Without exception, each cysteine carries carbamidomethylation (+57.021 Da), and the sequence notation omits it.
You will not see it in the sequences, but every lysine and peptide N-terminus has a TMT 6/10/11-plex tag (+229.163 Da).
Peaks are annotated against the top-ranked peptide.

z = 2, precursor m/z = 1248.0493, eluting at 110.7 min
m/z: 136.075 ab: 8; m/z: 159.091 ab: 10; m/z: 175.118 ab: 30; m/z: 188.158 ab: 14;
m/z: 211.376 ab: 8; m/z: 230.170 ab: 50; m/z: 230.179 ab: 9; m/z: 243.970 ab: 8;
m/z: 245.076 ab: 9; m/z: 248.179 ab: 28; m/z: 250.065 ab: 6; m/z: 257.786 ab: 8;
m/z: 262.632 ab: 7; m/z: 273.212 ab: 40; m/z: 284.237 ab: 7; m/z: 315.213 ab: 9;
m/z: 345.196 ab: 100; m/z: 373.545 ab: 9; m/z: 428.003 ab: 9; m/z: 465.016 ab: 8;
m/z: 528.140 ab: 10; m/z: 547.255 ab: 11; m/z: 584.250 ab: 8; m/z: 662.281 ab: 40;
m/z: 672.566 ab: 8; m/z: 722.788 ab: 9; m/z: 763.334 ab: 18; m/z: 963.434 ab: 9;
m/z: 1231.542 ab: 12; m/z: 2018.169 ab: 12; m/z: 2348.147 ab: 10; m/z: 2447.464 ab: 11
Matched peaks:
- y1 +R, 175.118
- y4 +MYD, 584.250
- y9, 1231.542
- b1 +N[Deamidated], 345.196
- b3 +SD, 547.255
- b4 +D, 662.281
- b5 +T, 763.334
- b7 +VT, 963.434
- internal-DE, 245.076
- Y immonium, 136.075
- W immonium, 159.091
- tag ion, 230.170
Ranking: {"N[Deamidated]SDDTVTWDEYNIQMYDR": "90%"}
Molecular formula: C104[13C]4H156N25[15N]O40S
Calculated mass: 2494.0797 Da
Error: +1.7 ppm
Share of listed intensity explained: 57%
Stretches of unproven order: S2-D3, V6-T7, W8-D9, E10-Q14, M15-D17

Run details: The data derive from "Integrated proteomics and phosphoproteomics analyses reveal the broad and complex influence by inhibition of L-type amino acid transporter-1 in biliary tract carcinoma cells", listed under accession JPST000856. Organism of origin: Homo sapiens. Conditions of this sample: strain: KKU-100; material: biliary tract cancer cells; extract: whole proteome. For digestion, trypsin was used. Spectrometer: Q Exactive.